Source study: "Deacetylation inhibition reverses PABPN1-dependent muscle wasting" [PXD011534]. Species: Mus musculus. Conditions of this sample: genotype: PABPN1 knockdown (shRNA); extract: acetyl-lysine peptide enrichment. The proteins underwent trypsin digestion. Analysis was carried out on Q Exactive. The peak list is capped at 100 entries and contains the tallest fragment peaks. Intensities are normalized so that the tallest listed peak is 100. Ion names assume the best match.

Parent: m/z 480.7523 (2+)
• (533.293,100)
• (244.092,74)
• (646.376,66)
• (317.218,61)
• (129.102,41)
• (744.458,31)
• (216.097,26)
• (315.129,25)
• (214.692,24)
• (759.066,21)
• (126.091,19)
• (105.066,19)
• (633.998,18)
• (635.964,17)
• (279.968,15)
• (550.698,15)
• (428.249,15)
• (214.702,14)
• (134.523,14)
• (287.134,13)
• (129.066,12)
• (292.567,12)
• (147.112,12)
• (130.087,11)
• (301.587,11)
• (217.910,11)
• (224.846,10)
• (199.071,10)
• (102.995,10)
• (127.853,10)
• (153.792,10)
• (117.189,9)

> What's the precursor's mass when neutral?
959.490 Da, where the mass equals 2 times (m/z − 1.00728).

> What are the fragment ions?
m/z 147.112: y1 +K
m/z 317.218: y2 +K(ac)
m/z 533.293: y4 +SE
m/z 646.376: y5 +L
m/z 129.066: b2 +AG
m/z 244.092: b3 +D
m/z 315.129: b4 +A
m/z 129.102: y1-H2O
m/z 130.087: y1-NH3
m/z 428.249: y3-H2O
m/z 216.097: a3
m/z 287.134: a4
m/z 126.091: immonium K(ac)-NH3

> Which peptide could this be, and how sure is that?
{"AGDALSEK(ac)K": "99%"}

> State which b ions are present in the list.
b2, b3 and b4.